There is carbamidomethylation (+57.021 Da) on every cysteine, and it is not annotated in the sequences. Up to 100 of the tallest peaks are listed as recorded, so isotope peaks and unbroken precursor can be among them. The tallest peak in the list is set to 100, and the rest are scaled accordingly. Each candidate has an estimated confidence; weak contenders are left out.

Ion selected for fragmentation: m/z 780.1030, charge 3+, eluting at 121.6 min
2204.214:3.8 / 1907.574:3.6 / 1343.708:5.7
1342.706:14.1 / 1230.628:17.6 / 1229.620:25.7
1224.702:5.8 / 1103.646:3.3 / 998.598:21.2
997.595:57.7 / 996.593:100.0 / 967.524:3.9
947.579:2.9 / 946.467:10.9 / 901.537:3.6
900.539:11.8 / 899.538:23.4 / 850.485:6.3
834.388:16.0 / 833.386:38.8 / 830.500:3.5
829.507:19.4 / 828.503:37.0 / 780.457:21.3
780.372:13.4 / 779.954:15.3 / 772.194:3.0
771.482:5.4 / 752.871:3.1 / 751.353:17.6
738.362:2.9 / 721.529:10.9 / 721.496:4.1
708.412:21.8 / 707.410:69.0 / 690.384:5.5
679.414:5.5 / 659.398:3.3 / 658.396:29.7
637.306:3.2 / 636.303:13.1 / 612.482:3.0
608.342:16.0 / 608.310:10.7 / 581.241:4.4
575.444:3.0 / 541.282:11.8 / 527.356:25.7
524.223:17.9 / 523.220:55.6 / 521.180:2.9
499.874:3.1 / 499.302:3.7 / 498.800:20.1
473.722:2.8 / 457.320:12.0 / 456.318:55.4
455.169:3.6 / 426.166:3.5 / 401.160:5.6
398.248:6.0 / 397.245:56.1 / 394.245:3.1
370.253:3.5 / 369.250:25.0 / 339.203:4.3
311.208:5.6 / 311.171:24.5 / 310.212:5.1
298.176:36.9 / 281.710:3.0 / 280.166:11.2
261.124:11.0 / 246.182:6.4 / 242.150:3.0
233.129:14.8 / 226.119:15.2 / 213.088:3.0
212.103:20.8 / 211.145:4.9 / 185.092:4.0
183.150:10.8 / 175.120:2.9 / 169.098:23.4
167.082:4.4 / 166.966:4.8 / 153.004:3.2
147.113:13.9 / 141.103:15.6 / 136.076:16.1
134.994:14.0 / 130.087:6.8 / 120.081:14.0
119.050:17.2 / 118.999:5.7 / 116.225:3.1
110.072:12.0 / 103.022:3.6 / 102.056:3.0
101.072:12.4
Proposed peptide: PSLVPNVPYFDLPAGLMAPLVK 99%
Modifications: none
Molecular formula: C112H176N24O28S
Monoisotopic mass: 2337.2807 Da
Precursor error: +2.8 ppm
Intensity explained: 77%
Bond coverage: 17 of 21
Source protein: Calcium homeostasis endoplasmic reticulum protein (CHERP, Q8IWX8)
Position in protein: 639-660
Organism: Homo sapiens
Measured neutral mass: 2337.287 Da
Residues whose order the peaks leave open: P1-S2, P5-N6, P8-Y9, P19-L20
Peak annotations: 996.593 = y10, 707.410 = b7, 997.595 = y10 M+1, 397.245 = b4, 523.220 = internal-PYFD, 456.318 = y4, 828.503 = y8, 298.176 = b3, 658.396 = y6, 527.356 = y5, 1229.620 = b11, 369.250 = a4, 311.171 = internal-VPN, 899.538 = y9, 169.098 = internal-PA, 708.412 = b7 M+1, 998.598 = y10 M+2, 212.103 = internal-PN, 498.800 = y10^2, 829.507 = y8 M+1, 524.223 = internal-PYFD M+1, 1230.628 = b11 M+1, 136.076 = Y immonium, 608.342 = b6, 141.103 = internal-PA-CO, 226.119 = internal-PAG, 233.129 = internal-PY-CO, 1342.706 = b12, 120.081 = F immonium, 147.113 = y1, 636.303 = internal-PYFDL, 457.320 = y4 M+1, 900.539 = y9 M+1, 541.282 = internal-PAGLMA, 280.166 = b3-H2O, 261.124 = internal-PY, 183.150 = internal-LP-CO, 130.087 = y1-NH3, 246.182 = y2, 398.248 = b4 M+1, 1224.702 = y12, 1343.708 = b12 M+1, 690.384 = b7-NH3, 679.414 = a7, 771.482 = y7, 310.212 = internal-LVP, 211.145 = internal-LP, 167.082 = b2-H2O, 339.203 = internal-LPAG, 185.092 = b2, 967.524 = b9, 499.302 = y10^2 M+1, 901.537 = y9 M+2, 370.253 = a4 M+1, 426.166 = internal-YFD, 659.398 = y6 M+1, 637.306 = internal-PYFDL M+1, 242.150 = internal-AGL

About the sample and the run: The analysed material came from Homo sapiens. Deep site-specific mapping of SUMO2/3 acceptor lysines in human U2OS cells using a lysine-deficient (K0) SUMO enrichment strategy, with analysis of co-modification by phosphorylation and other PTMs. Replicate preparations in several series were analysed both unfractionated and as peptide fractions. Tandem mass spectra were obtained by HCD.